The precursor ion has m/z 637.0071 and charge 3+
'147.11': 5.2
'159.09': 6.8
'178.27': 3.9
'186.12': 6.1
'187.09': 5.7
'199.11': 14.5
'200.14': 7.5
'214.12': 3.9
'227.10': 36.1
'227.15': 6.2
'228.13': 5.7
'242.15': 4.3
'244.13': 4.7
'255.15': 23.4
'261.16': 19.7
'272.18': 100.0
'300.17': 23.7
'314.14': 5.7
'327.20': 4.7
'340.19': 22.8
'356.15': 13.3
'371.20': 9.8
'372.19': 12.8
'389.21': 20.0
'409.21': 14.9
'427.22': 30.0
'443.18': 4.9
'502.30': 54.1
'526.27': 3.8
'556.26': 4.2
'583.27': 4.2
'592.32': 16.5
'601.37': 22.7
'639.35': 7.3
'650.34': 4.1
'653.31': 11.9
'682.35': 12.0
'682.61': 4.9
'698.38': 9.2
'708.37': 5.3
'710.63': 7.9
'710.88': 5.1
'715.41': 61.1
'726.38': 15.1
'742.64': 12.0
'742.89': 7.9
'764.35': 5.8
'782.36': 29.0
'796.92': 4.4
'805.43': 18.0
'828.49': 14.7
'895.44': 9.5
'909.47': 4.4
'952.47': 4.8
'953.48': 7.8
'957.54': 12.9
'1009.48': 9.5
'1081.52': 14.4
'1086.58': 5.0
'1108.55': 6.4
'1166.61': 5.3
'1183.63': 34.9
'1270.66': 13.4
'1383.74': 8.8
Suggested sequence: WIPELSPEEINVIQNK (very strong)
Elemental formula: C87H137N21O27
Calculated monoisotopic mass: 1907.9993 Da
Error: +0.1 ppm
Matched intensity: 79%
Bonds covered: 13 of 15
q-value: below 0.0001
Protein: DNA annealing helicase and endonuclease ZRANB3 (ZRANB3, Q5FWF4)
Location: 101-116
Precursor neutral mass: 1907.999 Da
Residues whose order the peaks leave open: W1-I2, P3-E4
Annotation: {"147.11": "y1", "261.16": "y2", "389.21": "y3", "502.30": "y4", "601.37": "y5", "715.41": "y6", "828.49": "y7", "957.54": "y8", "1086.58": "y9", "1183.63": "y10", "592.32": "y10++", "1270.66": "y11", "1383.74": "y12", "805.43": "y14++", "300.17": "b2", "526.27": "b4", "639.35": "b5", "726.38": "b6", "952.47": "b8", "1081.52": "b9", "244.13": "y2-NH3", "371.20": "y3-H2O", "372.19": "y3-NH3", "698.38": "y6-NH3", "1166.61": "y10-NH3", "796.92": "y14-NH3++", "708.37": "b6-H2O", "272.18": "a2", "186.12": "internal-NV-CO", "199.11": "internal-PE-CO", "214.12": "internal-NV", "227.10": "internal-PE", "228.13": "internal-IN", "242.15": "internal-IQ", "314.14": "internal-SPE", "327.20": "internal-INV", "340.19": "internal-IPE", "356.15": "internal-PEE", "427.22": "internal-PELS", "443.18": "internal-SPEE", "583.27": "internal-PEEIN", "653.31": "internal-PELSPE", "159.09": "immonium W"}

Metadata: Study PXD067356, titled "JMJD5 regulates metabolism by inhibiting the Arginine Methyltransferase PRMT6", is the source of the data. Species listed for the study: Homo sapiens and Mus musculus. The sample: genotype: JMJD5 wild type. Protease used: trypsin. The mass spectrometer used was Orbitrap Fusion Lumos, with HCD as the fragmentation method.